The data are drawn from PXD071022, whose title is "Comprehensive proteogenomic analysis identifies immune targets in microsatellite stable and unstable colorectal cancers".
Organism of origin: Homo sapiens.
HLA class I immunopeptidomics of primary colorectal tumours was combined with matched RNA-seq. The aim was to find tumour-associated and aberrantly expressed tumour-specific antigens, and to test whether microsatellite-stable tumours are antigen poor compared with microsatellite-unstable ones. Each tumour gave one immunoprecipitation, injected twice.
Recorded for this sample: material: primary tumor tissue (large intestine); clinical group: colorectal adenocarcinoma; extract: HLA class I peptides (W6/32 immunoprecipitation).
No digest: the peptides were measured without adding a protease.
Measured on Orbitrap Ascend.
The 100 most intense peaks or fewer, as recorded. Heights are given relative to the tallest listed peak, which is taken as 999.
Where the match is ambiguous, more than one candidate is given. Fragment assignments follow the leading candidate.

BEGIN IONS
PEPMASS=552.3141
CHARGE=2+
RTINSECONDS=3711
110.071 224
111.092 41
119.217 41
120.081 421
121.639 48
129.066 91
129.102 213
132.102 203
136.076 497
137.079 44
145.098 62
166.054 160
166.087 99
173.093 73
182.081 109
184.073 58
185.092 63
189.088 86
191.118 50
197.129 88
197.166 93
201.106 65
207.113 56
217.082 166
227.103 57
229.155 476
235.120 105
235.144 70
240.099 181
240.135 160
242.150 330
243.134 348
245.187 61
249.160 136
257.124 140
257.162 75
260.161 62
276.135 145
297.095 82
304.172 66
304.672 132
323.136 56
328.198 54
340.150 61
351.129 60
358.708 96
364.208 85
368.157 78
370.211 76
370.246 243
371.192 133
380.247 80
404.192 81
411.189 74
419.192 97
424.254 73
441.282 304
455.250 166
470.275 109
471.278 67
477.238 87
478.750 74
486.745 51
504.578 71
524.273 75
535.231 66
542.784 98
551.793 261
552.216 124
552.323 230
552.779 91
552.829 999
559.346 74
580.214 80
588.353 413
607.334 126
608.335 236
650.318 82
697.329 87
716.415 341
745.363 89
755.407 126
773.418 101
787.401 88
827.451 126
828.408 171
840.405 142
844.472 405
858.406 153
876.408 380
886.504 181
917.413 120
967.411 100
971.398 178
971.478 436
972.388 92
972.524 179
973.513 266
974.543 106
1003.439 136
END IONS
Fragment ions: y1 (132.102), y2 (260.161), b2 (257.162), b3 (370.246), b4 (441.282), b5 (588.353), b6 (716.415), b6^2 (358.708), b7 (844.472), b8 (972.524), y2-18 (242.150), y2-17 (243.134), y3-18 (370.211), y3-17 (371.192), b2-17 (240.135), b4-17 (424.254), b7-17 (827.451), int(FQQ) (404.192), immonium F (120.081)
Best hit: KQLAFQQQL, confident
Formula: C50H82N14O14; Monoisotopic mass: 1102.6135 Da; Error: +0.1 ppm; Explained intensity: 27%; Bond coverage: 7 of 8; Source protein: Forkhead box protein P4 (FOXP4, Q8IVH2); Organism: Homo sapiens; Residues whose order the peaks leave open: K1-Q2